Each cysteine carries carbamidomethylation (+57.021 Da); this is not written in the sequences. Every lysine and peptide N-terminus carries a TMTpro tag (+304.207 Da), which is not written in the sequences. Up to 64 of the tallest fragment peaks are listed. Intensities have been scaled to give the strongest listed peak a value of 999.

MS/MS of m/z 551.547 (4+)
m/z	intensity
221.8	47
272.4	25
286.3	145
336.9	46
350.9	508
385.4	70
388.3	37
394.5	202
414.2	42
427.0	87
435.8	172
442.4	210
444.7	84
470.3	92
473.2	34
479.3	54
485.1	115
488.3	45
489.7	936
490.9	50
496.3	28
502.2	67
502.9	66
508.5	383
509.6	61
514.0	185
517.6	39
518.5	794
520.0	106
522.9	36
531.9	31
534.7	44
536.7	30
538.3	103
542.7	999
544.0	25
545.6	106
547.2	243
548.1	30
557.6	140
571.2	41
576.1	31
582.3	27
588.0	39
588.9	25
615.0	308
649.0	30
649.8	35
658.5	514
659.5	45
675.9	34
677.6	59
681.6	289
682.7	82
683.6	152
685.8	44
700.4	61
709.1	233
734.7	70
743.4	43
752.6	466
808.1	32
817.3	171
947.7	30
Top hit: HEESTSDKKDD (99%)
Modifications: only the fixed ones | Chemical formula: C74[13C]21H154N18[15N]6O34 | Matched intensity: 47% | Protein match: Lysophosphatidylcholine acyltransferase 2 (LPCAT2, Q7L5N7) | Order not fixed by the main ion series: K9-D11
Peak labels: 286.3 b(2)(2+) | 350.9 b(3)(2+) | 394.5 b(4)(2+) | 414.2 a(1) | 435.8 b(5)-18(2+) | 442.4 b(1) | 444.7 b(5)(2+) | 488.3 b(6)(2+) | 508.5 b(8)(3+) | 545.6 b(7)(2+) | 547.2 p-18(4+) | 557.6 y(4)(2+) | 571.2 b(2) | 615.0 y(5)(2+) | 658.5 y(6)(2+) | 681.6 y(3) | 682.7 y(3) M+1 | 700.4 b(3) | 709.1 y(7)(2+) | 752.6 y(8)(2+) | 817.3 y(9)(2+)

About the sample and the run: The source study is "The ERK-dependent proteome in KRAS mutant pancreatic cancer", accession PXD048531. Sample origin: Homo sapiens. Digestion protease: trypsin. Peptides were fragmented with CID and the spectra were recorded on Orbitrap Fusion Lumos. Fragment masses are of low resolution, good to about 0.5 m/z.